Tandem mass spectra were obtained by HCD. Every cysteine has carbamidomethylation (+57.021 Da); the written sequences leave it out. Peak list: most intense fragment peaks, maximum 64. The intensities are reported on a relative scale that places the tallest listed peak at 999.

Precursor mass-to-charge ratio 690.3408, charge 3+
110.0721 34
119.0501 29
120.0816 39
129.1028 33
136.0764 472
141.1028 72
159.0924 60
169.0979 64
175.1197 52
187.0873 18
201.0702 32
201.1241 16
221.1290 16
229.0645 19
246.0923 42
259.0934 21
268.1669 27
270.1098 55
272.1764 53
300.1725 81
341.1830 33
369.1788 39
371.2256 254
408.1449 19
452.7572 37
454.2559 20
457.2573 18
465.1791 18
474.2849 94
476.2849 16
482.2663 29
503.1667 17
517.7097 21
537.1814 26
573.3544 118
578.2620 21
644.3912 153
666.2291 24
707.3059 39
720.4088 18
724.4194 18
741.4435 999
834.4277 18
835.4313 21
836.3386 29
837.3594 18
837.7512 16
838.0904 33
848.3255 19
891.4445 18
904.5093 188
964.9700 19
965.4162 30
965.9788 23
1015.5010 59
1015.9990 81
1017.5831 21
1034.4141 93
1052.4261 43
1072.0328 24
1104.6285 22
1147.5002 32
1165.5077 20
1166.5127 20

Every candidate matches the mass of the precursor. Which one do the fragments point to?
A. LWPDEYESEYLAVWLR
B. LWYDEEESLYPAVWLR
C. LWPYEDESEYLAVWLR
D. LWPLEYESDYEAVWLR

Which one? B, LWYDEEESLYPAVWLR.

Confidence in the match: almost certain
Fragment matches:
* 136.08 = immonium Y
* 141.10 = internal PA-CO
* 159.09 = immonium W
* 169.10 = internal PA
* 175.12 = y1
* 201.12 = internal SL
* 259.09 = internal EE
* 268.17 = internal PAV
* 272.18 = a2
* 300.17 = b2
* 371.23 = y6++
* 408.14 = internal YDE
* 452.76 = y7++
* 457.26 = y3-NH3
* 465.18 = internal WYD
* 474.28 = y3
* 503.17 = internal DEEE
* 537.18 = internal YDEE
* 573.35 = y4
* 578.26 = b4
* 644.39 = y5
* 707.31 = b5
* 724.42 = y6-NH3
* 741.44 = y6
* 904.51 = y7
* 1017.58 = y8
* 1034.41 = b8-H2O
* 1052.43 = b8
* 1104.63 = y9
* 1147.50 = b9-H2O
* 1165.51 = b9
* 1166.51 = b9 M+1